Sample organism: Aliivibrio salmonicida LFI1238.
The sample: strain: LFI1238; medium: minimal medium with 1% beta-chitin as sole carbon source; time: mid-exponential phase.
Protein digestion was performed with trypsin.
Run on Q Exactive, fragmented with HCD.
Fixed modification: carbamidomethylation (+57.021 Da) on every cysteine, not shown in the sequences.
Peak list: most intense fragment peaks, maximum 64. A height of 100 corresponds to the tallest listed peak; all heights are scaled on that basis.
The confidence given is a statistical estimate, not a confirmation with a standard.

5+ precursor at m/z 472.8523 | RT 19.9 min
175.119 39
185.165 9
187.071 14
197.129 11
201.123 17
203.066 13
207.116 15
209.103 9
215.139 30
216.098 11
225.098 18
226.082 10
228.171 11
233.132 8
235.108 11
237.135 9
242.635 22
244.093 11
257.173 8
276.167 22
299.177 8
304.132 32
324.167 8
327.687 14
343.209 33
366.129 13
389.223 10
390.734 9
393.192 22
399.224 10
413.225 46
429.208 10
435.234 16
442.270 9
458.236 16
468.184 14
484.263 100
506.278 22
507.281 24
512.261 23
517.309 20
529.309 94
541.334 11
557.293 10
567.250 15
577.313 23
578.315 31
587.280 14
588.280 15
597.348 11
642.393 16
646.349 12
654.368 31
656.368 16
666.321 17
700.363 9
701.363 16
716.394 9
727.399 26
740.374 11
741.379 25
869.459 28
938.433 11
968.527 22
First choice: VKELADAVNESHVVGGTGIAHTR
Conf.: 0.99
Other possibilities: none
Mods: none
Monoisotopic mass: 2359.2244 Da
Bonds covered: 14 of 22
Residues the ladder does not order: V1-K2, E3-A5, N9-E10, S11-V13, G15-T17
Fragment annotation:
175.119 39 y1
185.165 9 unknown
187.071 14 unknown
197.129 11 unknown
201.123 17 unknown
203.066 13 unknown
207.116 15 y3++
209.103 9 unknown
215.139 30 unknown
216.098 11 internal GGT
225.098 18 unknown
226.082 10 unknown
228.171 11 b2
233.132 8 unknown
235.108 11 unknown
237.135 9 unknown
242.635 22 y4++
244.093 11 unknown
257.173 8 unknown
276.167 22 y2
299.177 8 y5++
304.132 32 unknown
324.167 8 internal SHV
327.687 14 y6++
343.209 33 unknown
366.129 13 unknown
389.223 10 unknown
390.734 9 unknown
393.192 22 unknown
399.224 10 unknown
413.225 46 y3
429.208 10 unknown
435.234 16 y9++
442.270 9 unknown
458.236 16 unknown
468.184 14 internal NESH
484.263 100 y4
506.278 22 unknown
507.281 24 unknown
512.261 23 y15+++
517.309 20 unknown
529.309 94 unknown
541.334 11 b5
557.293 10 unknown
567.250 15 unknown
577.313 23 unknown
578.315 31 unknown
587.280 14 unknown
588.280 15 unknown
597.348 11 y5
642.393 16 unknown
646.349 12 y13++
654.368 31 y6
656.368 16 b6
666.321 17 unknown
700.363 9 unknown
701.363 16 unknown
716.394 9 unknown
727.399 26 b7
740.374 11 unknown
741.379 25 unknown
869.459 28 y9
938.433 11 unknown
968.527 22 y10
Likely co-fragmented peptide: SDYAISMR, 2+, precursor 471.72. Ions: 203.066 = b2, 366.129 = b3, 393.192 = y3, 506.278 = y4, 577.313 = y5, 740.374 = y6